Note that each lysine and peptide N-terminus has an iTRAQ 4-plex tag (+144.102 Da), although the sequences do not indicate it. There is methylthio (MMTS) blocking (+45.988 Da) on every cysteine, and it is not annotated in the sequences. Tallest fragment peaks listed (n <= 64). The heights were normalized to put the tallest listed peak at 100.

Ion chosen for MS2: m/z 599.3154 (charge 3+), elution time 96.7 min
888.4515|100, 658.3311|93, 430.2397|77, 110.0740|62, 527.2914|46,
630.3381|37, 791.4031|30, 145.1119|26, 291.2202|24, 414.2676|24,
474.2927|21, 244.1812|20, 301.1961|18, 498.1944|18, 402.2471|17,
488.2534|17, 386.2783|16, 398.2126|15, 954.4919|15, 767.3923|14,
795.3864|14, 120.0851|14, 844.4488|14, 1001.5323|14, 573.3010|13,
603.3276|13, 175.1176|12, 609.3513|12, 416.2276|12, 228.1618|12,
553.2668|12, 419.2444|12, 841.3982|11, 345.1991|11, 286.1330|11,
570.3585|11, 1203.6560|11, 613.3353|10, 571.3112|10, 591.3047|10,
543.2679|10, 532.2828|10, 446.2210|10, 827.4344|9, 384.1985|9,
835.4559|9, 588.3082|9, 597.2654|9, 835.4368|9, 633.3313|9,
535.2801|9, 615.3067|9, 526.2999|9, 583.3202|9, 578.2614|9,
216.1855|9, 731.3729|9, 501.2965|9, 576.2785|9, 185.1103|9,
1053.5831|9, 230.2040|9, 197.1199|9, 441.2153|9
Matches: {"VGEPMHLPGMETVVR": 0.99}
Mods: only the fixed ones | Chemical formula: C75[13C]3H130N21[15N]O22S2 | Precursor mass error: +0.1 ppm | Explained intensity: 44% | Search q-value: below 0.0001 | Species: Acidithiobacillus ferrooxidans
Peak labels: 175.1176 is y(1) | 216.1855 is a(1) | 301.1961 is b(2) | 402.2471 is a(3) | 430.2397 is b(3) | 474.2927 is y(4) | 527.2914 is b(4) | 630.3381 is a(5) | 658.3311 is b(5) | 767.3923 is a(6) | 791.4031 is y(7) | 795.3864 is b(6) | 888.4515 is y(8) | 1001.5323 is y(9)

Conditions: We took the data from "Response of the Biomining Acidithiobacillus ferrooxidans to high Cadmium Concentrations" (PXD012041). The sample was taken from Acidithiobacillus ferrooxidans ATCC 53993. Sample conditions: strain: ATCC 53993; material: cells; itraq mix: control (114), adapted to 100 mM CdSO4 (115), 60 min shock in 75 mM CdSO4 (116). For digestion, trypsin was used. The instrument was TripleTOF 5600.